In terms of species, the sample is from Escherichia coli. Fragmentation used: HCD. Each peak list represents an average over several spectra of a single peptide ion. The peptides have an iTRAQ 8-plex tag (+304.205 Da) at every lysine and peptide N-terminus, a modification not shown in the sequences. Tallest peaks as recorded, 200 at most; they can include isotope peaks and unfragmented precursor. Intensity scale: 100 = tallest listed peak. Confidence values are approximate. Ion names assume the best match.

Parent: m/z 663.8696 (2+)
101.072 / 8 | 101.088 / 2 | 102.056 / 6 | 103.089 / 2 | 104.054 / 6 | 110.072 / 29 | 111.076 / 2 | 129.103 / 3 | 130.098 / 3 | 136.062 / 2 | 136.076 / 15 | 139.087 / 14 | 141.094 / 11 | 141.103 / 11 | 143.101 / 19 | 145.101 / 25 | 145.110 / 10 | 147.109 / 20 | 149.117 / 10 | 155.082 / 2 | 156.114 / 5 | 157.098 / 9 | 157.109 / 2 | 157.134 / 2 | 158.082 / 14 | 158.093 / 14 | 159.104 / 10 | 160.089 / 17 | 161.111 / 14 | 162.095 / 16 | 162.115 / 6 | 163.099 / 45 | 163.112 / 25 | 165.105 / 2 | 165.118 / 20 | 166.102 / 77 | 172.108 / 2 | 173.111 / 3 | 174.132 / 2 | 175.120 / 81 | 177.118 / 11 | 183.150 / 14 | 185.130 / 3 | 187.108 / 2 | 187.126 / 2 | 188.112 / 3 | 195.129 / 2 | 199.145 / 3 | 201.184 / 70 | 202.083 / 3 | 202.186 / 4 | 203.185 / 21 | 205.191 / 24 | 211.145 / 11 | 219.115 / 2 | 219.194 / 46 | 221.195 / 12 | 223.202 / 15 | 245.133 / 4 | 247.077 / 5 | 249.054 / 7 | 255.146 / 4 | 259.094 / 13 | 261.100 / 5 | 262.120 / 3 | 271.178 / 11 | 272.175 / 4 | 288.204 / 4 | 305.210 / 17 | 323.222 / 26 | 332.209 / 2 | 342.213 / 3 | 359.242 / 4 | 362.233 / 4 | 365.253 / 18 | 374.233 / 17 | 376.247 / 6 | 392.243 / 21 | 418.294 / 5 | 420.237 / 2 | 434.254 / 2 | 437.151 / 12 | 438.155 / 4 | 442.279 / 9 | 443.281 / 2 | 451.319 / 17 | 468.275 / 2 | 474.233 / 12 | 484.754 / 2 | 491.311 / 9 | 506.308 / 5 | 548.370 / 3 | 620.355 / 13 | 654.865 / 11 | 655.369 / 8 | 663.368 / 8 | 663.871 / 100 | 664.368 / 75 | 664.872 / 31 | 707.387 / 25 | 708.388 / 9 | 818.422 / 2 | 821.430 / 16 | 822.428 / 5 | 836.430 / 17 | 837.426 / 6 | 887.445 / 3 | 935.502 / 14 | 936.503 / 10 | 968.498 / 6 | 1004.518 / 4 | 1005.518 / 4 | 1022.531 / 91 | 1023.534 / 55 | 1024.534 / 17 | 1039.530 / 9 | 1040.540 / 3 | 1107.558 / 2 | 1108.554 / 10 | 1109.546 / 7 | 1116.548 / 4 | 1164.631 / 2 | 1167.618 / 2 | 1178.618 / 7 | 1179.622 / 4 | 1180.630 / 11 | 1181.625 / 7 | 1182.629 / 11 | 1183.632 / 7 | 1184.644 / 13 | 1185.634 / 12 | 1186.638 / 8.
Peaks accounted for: 663.87 -> precursor(2+) | 175.12 -> y1 | 664.37 -> precursor(2+) M+1 | 664.87 -> precursor(2+) M+2 | 707.39 -> b4 | 392.24 -> b1 | 305.21 -> intact tag | 836.43 -> y7 | 821.43 -> b5 | 935.50 -> y8 | 158.09 -> y1-NH3 | 620.36 -> b3 | 271.18 -> y2-NH3 | 654.87 -> precursor-H2O(2+) | 936.50 -> y8 M+1 | 1039.53 -> b7 | 708.39 -> b4 M+1 | 491.31 -> b2 | 655.37 -> precursor-H2O(2+) M+1 | 968.50 -> b6 | 102.06 -> imm(E) | 837.43 -> y7 M+1 | 822.43 -> b5 M+1 | 506.31 -> y4 | 288.20 -> y2 | 359.24 -> y3 | 1040.54 -> b7 M+1 | 342.21 -> y3-NH3 | 157.11 -> y1-H2O | 818.42 -> y7-H2O
Best hit: SVESNFALR, probability 99%
Mods: only the fixed ones
Chemical formula: C51[13C]7H95N16[15N]O18
Matched intensity: 31%
Bonds covered: 8 of 8
Source protein: NADH-quinone oxidoreductase subunit G (nuoG, P33602)
Protein's organism: Escherichia coli
Residues whose order the peaks leave open: none